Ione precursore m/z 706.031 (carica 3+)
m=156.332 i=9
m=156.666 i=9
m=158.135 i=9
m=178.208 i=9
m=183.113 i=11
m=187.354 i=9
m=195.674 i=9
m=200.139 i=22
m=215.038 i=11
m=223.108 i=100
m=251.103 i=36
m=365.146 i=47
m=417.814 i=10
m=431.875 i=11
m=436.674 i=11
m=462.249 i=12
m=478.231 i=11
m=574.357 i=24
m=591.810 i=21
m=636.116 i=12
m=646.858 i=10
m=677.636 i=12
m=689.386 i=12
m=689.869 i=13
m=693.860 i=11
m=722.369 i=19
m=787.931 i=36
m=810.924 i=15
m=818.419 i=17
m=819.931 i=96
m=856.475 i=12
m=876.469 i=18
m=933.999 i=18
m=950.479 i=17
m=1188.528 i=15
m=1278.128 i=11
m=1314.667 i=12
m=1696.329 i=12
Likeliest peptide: SYNLPVGAHLM[Oxidation]VEN[Deamidated]GEKIK, probability 85%; anything else, probability 15%
Modified residues: oxidation on M11 and deamidation on N14; Explained intensity: 58%; Protein match: DNA-directed RNA polymerase subunit beta' (rpoC, A5FIJ4); Protein positions: 1105-1123; Protein's organism: Flavobacterium johnsoniae; Neutral mass: 2115.071 Da
Peak identities:
  223.11 a(2)
  251.10 b(2)
  365.15 b(3)
  462.25 internal PVGAH
  478.23 b(4)
  574.36 y(5)
  689.39 y(6)
  787.93 y(15)-CH4SO(2+)
  810.92 y(15)-H2O(2+)
  818.42 y(7)
  819.93 y(15)(2+)
  876.47 y(16)(2+)
  1314.67 y(11)

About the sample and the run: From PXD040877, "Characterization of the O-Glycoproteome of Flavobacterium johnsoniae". Sample from Flavobacterium johnsoniae UW101. Experimental condition: strain: UW101; extract: SDS-PAGE gel bands, trypsin digest. Protease used: trypsin. Instrument: Orbitrap Fusion Lumos.